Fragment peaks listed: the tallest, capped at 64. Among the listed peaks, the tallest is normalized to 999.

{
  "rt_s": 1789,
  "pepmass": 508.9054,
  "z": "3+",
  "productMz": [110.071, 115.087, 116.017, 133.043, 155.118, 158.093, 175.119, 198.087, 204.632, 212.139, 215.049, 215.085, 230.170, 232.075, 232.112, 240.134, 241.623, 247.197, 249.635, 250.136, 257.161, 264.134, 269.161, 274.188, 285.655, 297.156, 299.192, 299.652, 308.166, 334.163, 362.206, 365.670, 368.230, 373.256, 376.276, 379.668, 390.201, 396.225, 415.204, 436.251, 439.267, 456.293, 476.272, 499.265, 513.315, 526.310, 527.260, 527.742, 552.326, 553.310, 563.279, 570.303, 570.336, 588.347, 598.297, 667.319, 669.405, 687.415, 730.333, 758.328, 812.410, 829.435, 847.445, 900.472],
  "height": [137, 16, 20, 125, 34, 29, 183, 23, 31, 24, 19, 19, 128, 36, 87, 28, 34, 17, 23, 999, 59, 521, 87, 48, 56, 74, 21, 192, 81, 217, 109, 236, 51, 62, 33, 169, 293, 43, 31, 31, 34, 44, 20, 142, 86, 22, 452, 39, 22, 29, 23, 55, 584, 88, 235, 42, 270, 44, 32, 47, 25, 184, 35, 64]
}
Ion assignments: 570.336 [y(6)-H3PO4+] | 264.134 [b(2)++] | 527.260 [b(2)+] | 390.201 [b(1)+] | 669.405 [y(7)-H3PO4+] | 598.297 [b(3)+] | 299.652 [b(3)++] | 829.435 [y(8)-H3PO4+] | 175.119 [y(1)+] | 379.668 [b(4)++] | 499.265 [a(2)+] | 110.071 [Imm-H] | 230.170 [tag ion] | 133.043 [Imm-C(cam)] | 362.206 [a(1)+] | 513.315 [y(5)-H3PO4+] | 900.472 [y(9)-H3PO4+] | 373.256 [y(3)+] | 257.161 [y(2)-NH3+] | 570.303 [a(3)+] | 274.188 [y(2)+] | 758.328 [b(4)+] | 456.293 [y(4)-H3PO4+] | 527.742 [b(8)-H3PO4++] | 232.075 [internal-AC(cam)] | 730.333 [a(4)+] | 158.093 [y(1)-NH3+]
Ranking:
1. (tmt)-C(cam)HAC(cam)VGGT(ph)VVR [very strong]
Chemical formula: C56[13C]4H103N19[15N]O20PS2 | Calculated monoisotopic mass: 1523.6941 Da | Precursor mass error: +0.2 ppm | Bond coverage: 7 of 10 | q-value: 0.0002 | Source protein: RNA helicase (PF3D7_1468700, Q8IKF0) | Taxon: Plasmodium falciparum | Order not fixed by the main ion series: V5-T8

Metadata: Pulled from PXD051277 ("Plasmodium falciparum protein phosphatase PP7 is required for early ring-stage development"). Sample organism: Plasmodium falciparum 3D7. The peptides come from proteins digested with trypsin. Instrument = Orbitrap Eclipse; fragmentation = HCD.